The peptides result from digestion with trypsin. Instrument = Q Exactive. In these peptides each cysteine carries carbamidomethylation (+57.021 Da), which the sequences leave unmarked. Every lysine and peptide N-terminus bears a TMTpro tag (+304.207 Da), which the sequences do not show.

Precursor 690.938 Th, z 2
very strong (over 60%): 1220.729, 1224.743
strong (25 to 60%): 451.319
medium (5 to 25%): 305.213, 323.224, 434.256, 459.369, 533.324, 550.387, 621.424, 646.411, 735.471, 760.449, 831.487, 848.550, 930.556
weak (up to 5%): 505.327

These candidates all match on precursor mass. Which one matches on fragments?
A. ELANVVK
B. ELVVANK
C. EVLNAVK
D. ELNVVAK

C, that is, EVLNAVK.

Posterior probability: 0.99
Peak labels: whole tag at 305.213, b1 at 434.256, y1 at 451.319, a2 at 505.327, b2 at 533.324, y2 at 550.387, y3 at 621.424, b3 at 646.411, y4 at 735.471, b4 at 760.449, b5 at 831.487, y5 at 848.550, b6 at 930.556